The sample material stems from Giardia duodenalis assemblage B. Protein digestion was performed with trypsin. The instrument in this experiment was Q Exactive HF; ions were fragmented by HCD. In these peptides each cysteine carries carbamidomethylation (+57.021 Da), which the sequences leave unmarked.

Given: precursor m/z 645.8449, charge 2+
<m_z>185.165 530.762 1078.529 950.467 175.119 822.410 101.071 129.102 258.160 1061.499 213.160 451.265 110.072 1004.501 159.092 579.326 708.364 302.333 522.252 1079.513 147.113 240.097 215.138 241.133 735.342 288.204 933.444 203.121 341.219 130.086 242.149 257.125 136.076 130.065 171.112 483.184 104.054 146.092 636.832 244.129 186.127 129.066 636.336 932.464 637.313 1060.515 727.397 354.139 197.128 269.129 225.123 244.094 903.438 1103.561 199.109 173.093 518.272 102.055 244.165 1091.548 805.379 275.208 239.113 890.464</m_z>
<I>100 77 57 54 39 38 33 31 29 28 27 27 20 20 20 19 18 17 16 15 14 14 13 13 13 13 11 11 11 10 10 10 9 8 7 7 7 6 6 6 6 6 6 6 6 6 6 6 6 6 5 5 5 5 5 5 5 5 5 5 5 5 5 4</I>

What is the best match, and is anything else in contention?
VIQQNEQYLR (almost certain, 99%)

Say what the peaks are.
101.071  imm. Q
102.055  imm. E
136.076  imm. Y
175.119  y1
185.165  a2
213.160  b2
242.149  internal IQ
244.094  internal NE
257.125  internal QQ
288.204  y2
341.219  b3
451.265  y3
530.762  y8-H2O++
579.326  y4
708.364  y5
805.379  y6-NH3
822.410  y6
932.464  y7-H2O
933.444  y7-NH3
950.467  y7
1060.515  y8-H2O
1061.499  y8-NH3
1078.529  y8

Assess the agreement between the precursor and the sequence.
Theory gives m/z 645.8437; the error is then +1.9 ppm.

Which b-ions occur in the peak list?
b2 and b3.